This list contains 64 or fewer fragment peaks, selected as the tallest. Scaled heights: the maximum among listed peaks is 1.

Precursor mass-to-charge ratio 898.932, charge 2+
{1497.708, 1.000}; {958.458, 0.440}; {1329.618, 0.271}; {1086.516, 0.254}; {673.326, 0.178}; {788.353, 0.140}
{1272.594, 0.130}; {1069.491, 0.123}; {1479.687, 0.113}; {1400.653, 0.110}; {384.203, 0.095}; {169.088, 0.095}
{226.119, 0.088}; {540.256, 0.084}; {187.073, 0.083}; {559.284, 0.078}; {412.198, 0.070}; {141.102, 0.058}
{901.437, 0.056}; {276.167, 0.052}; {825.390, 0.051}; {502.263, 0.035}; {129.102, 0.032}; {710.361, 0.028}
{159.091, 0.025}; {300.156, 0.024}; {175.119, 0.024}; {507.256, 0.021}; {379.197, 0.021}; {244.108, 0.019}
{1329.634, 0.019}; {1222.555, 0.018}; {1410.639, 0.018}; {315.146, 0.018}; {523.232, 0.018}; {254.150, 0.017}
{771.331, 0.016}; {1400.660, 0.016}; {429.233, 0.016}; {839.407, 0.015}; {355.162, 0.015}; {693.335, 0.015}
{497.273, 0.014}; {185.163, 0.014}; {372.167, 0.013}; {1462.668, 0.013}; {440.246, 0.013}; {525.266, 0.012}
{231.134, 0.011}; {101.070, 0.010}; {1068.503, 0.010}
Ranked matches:
1) EGIPAGWQGLDNGPETR [near certain]
Mods: none
Calculated mass: 1795.8489 Da
Intensity explained: 87%
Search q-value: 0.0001
Neutral mass: 1795.849 Da
Fragment assignments: 175.119 y1, 276.167 y2, 502.263 y4, 559.284 y5, 673.326 y6, 788.353 y7, 901.437 y8, 958.458 y9, 1086.516 y10, 1272.594 y11, 1329.618 y12, 1400.653 y13, 1497.708 y14, 187.073 b2, 300.156 b3, 525.266 b6, 839.407 b8, 771.331 y7-NH3, 1068.503 y10-H2O, 1069.491 y10-NH3, 1479.687 y14-H2O, 379.197 b4-H2O, 507.256 b6-H2O, 693.335 b7-H2O, 497.273 a6, 226.119 internal PAG, 244.108 internal GW, 315.146 internal WQ, 372.167 internal GWQ, 412.198 internal PAGW, 540.256 internal PAGWQ, 101.070 imm(Q), 159.091 imm(W)

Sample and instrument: The sample was digested using trypsin.